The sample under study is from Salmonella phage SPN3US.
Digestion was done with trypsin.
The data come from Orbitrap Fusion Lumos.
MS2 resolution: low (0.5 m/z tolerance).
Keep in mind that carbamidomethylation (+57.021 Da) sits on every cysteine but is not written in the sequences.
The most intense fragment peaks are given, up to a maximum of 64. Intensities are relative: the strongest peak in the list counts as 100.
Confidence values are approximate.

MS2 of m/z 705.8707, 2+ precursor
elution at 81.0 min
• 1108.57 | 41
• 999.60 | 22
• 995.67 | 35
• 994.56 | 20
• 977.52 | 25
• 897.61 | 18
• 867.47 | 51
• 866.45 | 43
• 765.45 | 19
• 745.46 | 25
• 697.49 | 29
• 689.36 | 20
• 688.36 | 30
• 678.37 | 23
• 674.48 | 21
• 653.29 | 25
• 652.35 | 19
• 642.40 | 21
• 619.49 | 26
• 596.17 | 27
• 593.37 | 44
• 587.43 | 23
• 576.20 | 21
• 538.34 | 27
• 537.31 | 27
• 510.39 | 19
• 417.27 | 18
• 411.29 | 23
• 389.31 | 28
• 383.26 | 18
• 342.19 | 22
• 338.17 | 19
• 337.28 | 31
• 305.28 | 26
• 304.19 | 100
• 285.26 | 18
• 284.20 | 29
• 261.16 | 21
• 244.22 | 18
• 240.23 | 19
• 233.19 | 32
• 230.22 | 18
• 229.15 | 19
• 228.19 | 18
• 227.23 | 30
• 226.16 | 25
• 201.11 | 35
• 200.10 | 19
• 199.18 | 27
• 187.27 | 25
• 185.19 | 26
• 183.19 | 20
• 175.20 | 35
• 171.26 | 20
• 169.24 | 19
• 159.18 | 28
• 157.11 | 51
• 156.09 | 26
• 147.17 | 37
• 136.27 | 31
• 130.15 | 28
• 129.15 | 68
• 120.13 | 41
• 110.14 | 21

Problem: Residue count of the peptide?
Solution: 12 amino acid residues.

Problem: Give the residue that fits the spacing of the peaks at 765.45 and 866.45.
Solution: The gap equals 101.00 and corresponds to threonine (T), which has a residue mass of 101.05.

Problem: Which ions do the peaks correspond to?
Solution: [(129.15, "a2"), (147.17, "y1"), (157.11, "b2"), (304.19, "b3"), (337.28, "y2"), (383.26, "y6++"), (389.31, "a4"), (417.27, "b4"), (537.31, "y4"), (652.35, "y5"), (765.45, "y6"), (866.45, "y7"), (977.52, "y8-NH3"), (994.56, "y8")]

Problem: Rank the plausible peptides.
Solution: GVM[Oxidation]LQTLDSLW[Trp->Kynurenin]K (90%)